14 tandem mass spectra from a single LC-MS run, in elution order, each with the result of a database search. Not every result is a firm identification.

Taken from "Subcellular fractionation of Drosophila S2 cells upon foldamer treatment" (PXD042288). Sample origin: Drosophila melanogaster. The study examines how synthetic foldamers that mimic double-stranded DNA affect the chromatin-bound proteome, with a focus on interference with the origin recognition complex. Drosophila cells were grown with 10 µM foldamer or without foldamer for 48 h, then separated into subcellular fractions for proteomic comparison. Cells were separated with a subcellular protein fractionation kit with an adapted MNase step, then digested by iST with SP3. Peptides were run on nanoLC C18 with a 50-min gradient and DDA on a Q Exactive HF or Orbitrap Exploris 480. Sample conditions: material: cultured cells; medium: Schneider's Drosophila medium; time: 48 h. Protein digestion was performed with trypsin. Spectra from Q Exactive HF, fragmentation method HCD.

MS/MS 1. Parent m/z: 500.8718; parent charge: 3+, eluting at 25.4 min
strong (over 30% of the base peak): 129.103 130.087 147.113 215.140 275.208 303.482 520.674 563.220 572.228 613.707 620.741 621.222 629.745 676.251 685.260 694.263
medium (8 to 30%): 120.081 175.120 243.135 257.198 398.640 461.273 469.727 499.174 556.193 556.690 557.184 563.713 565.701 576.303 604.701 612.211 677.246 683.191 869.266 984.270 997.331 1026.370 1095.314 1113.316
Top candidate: IEDVGEDEDADKK + a calcium ion in place of two protons (+37.947 Da) (site open) (prob. 90%)
Peak identities:
m/z 129.10: y1-H2O
m/z 130.09: y1-NH3
m/z 147.11: y1
m/z 215.14: a2
m/z 243.14: b2
m/z 257.20: y2-H2O
m/z 275.21: y2
m/z 461.27: y4
m/z 563.22: y10-H2O^2+
m/z 563.71: y10-NH3^2+
m/z 572.23: y10^2+
m/z 576.30: y5
m/z 620.74: y11-H2O^2+
m/z 629.75: y11^2+
m/z 685.26: y12-H2O^2+
m/z 694.26: y12^2+
m/z 1026.37: y9-H2O

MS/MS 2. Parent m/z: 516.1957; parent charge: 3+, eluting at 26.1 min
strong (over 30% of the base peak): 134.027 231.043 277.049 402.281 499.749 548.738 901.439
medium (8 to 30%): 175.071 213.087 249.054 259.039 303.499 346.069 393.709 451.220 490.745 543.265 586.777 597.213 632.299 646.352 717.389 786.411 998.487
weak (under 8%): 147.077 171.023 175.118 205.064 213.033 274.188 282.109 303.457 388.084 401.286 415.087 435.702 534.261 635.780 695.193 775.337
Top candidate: C[+58.0055]DSSPDS[+79.9663]AEDVRK (prob. 90%)
Peak identities:
m/z 134.03: a1
m/z 147.08: SS-CO internal
m/z 175.07: SS internal
m/z 213.09: PD internal
m/z 249.05: a2
m/z 259.04: b2-H2O
m/z 277.05: b2
m/z 346.07: b3-H2O
m/z 393.71: y7-H3PO4^2+
m/z 402.28: y3
m/z 451.22: y8-H3PO4^2+
m/z 499.75: y9-H3PO4^2+
m/z 543.27: y10-H3PO4^2+
m/z 548.74: y9^2+
m/z 586.78: y11-H3PO4^2+
m/z 646.35: y5
m/z 695.19: PDS[+79.9663]AED internal
m/z 717.39: y6
m/z 786.41: y7-H3PO4
m/z 901.44: y8-H3PO4
m/z 998.49: y9-H3PO4

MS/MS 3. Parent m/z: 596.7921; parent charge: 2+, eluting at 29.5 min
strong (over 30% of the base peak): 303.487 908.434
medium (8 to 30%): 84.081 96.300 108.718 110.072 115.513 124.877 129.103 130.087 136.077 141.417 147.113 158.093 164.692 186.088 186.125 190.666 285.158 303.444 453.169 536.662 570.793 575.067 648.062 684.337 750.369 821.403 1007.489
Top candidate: NAVSHAYTW[Oxidation]K (prob. 70%)
Peak identities:
m/z 84.08: immonium K-NH3
m/z 110.07: immonium H
m/z 129.10: y1-H2O
m/z 130.09: y1-NH3
m/z 136.08: immonium Y
m/z 147.11: y1
m/z 158.09: a2
m/z 186.09: b2
m/z 285.16: b3
m/z 684.34: y5
m/z 821.40: y6
m/z 908.43: y7
m/z 1007.49: y8

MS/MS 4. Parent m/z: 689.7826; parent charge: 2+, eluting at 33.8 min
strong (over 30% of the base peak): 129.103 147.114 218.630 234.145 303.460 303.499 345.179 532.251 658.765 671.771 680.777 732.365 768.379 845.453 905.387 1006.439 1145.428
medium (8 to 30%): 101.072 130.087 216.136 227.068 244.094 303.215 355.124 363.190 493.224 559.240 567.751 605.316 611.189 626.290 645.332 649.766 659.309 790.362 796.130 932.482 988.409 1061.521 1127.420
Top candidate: EDQTDYLEESK with a sodium ion in place of a proton (+21.982 Da) (unlocalised) (prob. 90%)
Peak identities:
m/z 101.07: immonium Q
m/z 129.10: y1-H2O
m/z 130.09: y1-NH3
m/z 147.11: y1
m/z 216.14: y2-H2O
m/z 227.07: b2-H2O
m/z 234.15: y2
m/z 244.09: DQ internal
m/z 345.18: y3-H2O
m/z 355.12: b3-H2O
m/z 363.19: y3
m/z 559.24: y9-NH3^2+
m/z 567.75: y9^2+
m/z 605.32: y5
m/z 611.19: b5
m/z 680.78: precursor-H2O^2+
m/z 768.38: y6
m/z 905.39: y7
m/z 1006.44: y8
m/z 1127.42: b9-H2O
m/z 1145.43: b9

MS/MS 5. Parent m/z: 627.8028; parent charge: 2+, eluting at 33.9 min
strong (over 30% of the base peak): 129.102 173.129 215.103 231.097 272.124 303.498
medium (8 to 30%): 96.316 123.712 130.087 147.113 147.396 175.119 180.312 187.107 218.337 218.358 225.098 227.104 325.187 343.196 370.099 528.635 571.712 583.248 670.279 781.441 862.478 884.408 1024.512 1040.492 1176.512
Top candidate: VDGVTLSHTNPD (prob. 99%)
Peak identities:
m/z 187.11: a2
m/z 215.10: b2
m/z 225.10: SH internal
m/z 231.10: y2
m/z 272.12: b3
m/z 583.25: y5
m/z 670.28: y6
m/z 884.41: y8
m/z 1024.51: b10
m/z 1040.49: y10

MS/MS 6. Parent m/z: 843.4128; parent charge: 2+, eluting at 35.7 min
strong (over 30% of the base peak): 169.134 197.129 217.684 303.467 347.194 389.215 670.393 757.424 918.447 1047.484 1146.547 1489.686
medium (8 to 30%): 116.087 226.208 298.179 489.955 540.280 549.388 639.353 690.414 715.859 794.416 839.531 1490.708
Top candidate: PVTNQVEC[+58.0055]SPALNQK (prob. 90%)
Peak identities:
m/z 169.13: a2
m/z 197.13: b2
m/z 298.18: b3
m/z 389.22: y3
m/z 540.28: b5
m/z 639.35: b6
m/z 670.39: y6
m/z 757.42: y7
m/z 918.45: y8
m/z 1047.48: y9
m/z 1146.55: y10
m/z 1489.69: y13

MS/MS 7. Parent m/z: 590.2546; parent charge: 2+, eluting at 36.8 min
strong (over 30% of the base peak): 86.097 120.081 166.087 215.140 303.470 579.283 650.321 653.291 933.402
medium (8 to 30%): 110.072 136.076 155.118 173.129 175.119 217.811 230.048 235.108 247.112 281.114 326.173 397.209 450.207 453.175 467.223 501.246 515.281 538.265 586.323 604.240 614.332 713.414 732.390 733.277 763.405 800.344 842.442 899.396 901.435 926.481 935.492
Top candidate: VM[Oxidation]SIEHADFD (prob. 45%)
Peak identities:
m/z 86.10: immonium L/I
m/z 110.07: immonium H
m/z 120.08: immonium F
m/z 247.11: b2
m/z 281.11: y2
m/z 450.21: b8^2+
m/z 453.18: EHAD internal
m/z 467.22: SIEH internal
m/z 604.24: y5
m/z 733.28: y6
m/z 899.40: b8
m/z 933.40: y8

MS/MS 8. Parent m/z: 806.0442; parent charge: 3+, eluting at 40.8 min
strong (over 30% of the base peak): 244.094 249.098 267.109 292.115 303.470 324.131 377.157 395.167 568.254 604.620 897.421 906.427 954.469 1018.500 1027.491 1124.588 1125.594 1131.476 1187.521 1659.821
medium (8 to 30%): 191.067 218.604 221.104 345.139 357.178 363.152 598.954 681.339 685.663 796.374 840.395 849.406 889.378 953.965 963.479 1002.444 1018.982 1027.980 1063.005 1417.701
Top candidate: EHGAPVDENRHLGDLGNIEATGD (prob. 90%)
Peak identities:
m/z 191.07: y2
m/z 244.09: EN internal
m/z 249.10: b2-H2O
m/z 267.11: b2
m/z 292.12: y3
m/z 324.13: b3
m/z 345.14: y4-H2O
m/z 357.18: NIE internal
m/z 363.15: y4
m/z 377.16: b4-H2O
m/z 395.17: b4
m/z 840.40: b16-H2O^2+
m/z 849.41: b16^2+
m/z 897.42: b17-H2O^2+
m/z 906.43: b17^2+
m/z 953.97: b18-H2O^2+
m/z 954.47: b18-H2O^2+ 13C
m/z 1018.98: b19-NH3^2+
m/z 1027.49: b19^2+
m/z 1063.01: b20^2+

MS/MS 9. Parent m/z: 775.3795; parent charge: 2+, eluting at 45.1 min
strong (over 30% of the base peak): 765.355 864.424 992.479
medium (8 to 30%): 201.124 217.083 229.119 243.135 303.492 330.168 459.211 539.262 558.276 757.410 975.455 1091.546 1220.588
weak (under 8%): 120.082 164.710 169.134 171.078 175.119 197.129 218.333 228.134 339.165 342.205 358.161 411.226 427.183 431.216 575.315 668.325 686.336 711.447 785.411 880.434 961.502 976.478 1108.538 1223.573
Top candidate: TDLQ[Deamidated]VQVPEGSYGR (prob. 99%)
Peak identities:
m/z 169.13: VP-CO internal
m/z 175.12: y1
m/z 197.13: VP internal
m/z 201.12: DL-CO internal
m/z 217.08: b2
m/z 228.13: VQ internal
m/z 229.12: DL internal
m/z 243.14: LQ[Deamidated] internal
m/z 330.17: b3
m/z 342.21: LQ[Deamidated]V internal
m/z 358.16: DLQ[Deamidated] internal
m/z 431.22: a4
m/z 459.21: b4
m/z 539.26: y5
m/z 558.28: b5
m/z 668.33: b6-H2O
m/z 686.34: b6
m/z 757.41: a7
m/z 765.36: y7
m/z 785.41: b7
m/z 864.42: y8
m/z 975.46: y9-NH3
m/z 992.48: y9
m/z 1091.55: y10
m/z 1220.59: y11

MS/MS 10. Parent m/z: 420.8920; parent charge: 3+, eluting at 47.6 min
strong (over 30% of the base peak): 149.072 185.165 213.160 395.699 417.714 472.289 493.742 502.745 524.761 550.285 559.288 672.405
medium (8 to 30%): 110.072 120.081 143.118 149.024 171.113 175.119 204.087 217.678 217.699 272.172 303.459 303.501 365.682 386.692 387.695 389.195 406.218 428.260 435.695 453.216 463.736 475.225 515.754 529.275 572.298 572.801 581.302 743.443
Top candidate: unknown

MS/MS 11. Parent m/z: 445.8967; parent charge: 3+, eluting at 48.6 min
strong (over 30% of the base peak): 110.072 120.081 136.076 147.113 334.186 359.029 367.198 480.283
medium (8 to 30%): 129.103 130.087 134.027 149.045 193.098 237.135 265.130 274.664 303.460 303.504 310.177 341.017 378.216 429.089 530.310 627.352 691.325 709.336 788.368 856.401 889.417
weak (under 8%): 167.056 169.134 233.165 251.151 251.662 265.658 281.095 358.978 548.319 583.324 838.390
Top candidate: PVHLTC[+58.0055]FIGYK (prob. 90%)
Peak identities:
m/z 110.07: immonium H
m/z 120.08: immonium F
m/z 129.10: y1-H2O
m/z 130.09: y1-NH3
m/z 136.08: immonium Y
m/z 147.11: y1
m/z 169.13: a2
m/z 237.14: VH internal
m/z 251.15: HL internal
m/z 265.66: b5-H2O^2+
m/z 274.66: b5^2+
m/z 310.18: y2
m/z 334.19: b3
m/z 367.20: y3
m/z 480.28: y4
m/z 530.31: b5-H2O
m/z 548.32: b5
m/z 627.35: y5
m/z 691.33: b6-H2O
m/z 709.34: b6
m/z 788.37: y6
m/z 838.39: b7-H2O
m/z 856.40: b7
m/z 889.42: y7

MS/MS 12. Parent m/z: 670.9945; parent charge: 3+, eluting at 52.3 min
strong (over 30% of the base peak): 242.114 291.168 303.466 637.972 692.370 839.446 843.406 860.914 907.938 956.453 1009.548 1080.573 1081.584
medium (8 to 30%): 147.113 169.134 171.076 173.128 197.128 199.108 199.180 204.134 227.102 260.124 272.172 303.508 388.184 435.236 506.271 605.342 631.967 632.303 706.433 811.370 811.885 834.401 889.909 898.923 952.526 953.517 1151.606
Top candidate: VPEGELGEQLRLDFDSGK, carrying a sodium ion in place of a proton (+21.982 Da) at an undetermined site (prob. 40%)
Peak identities:
m/z 147.11: y1
m/z 169.13: a2
m/z 197.13: b2
m/z 204.13: y2
m/z 291.17: y3
m/z 388.18: y4-H2O
m/z 637.97: y17^3+
m/z 811.37: b8
m/z 834.40: y15-H2O^2+
m/z 843.41: y15^2+
m/z 860.91: b15^2+
m/z 898.92: y16-H2O^2+
m/z 907.94: y16^2+
m/z 956.45: y17^2+

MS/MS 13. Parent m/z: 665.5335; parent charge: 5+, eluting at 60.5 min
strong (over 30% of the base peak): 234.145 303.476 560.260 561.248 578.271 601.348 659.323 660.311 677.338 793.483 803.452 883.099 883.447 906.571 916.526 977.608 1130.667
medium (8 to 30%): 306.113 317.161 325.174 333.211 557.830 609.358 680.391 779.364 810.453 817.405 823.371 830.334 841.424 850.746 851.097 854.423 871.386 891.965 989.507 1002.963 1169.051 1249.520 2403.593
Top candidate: NPQHTVPTLEDDGHYIW[Trp->Kynurenin]DSHAIIAYLVSK (prob. 85%)
Peak identities:
m/z 234.15: y2
m/z 333.21: y3
m/z 557.83: y10^2+
m/z 560.26: b5-H2O
m/z 561.25: b5-NH3
m/z 578.27: b5
m/z 601.35: y11^2+
m/z 609.36: y5
m/z 659.32: b6-H2O
m/z 660.31: b6-NH3
m/z 677.34: b6
m/z 680.39: y6
m/z 779.36: y20^3+
m/z 793.48: y7
m/z 810.45: y14^2+
m/z 850.75: y22^3+
m/z 883.10: y23^3+
m/z 883.45: y15-NH3^2+
m/z 891.97: y15^2+
m/z 906.57: y8
m/z 977.61: y9

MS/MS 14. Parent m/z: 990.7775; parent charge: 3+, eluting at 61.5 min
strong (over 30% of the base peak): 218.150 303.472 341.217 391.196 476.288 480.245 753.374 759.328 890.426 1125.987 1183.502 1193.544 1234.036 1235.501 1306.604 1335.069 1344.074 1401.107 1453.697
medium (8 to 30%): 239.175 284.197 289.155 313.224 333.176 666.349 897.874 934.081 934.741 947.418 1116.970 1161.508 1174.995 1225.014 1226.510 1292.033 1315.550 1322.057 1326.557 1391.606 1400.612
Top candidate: GILGYTDEEVVSTDFLSDTHSSVFDAK + a calcium ion in place of two protons (+37.947 Da) (site open) (prob. 90%)
Peak identities:
m/z 218.15: y2
m/z 284.20: b3
m/z 313.22: a4
m/z 333.18: y3
m/z 341.22: b4
m/z 480.25: y4
m/z 666.35: y6
m/z 753.37: y7
m/z 890.43: y8
m/z 897.87: y16^2+
m/z 934.08: y25^3+
m/z 947.42: y17^2+
m/z 1116.97: y20-H2O^2+
m/z 1125.99: y20^2+
m/z 1175.00: y21-NH3^2+
m/z 1183.50: y21^2+
m/z 1193.54: y11
m/z 1225.01: y22-H2O^2+
m/z 1234.04: y22^2+
m/z 1306.60: y12
m/z 1315.55: y23^2+
m/z 1335.07: y24-H2O^2+
m/z 1344.07: y24^2+
m/z 1391.61: y25-H2O^2+
m/z 1400.61: y25^2+
m/z 1401.11: y25^2+ 13C
m/z 1453.70: y13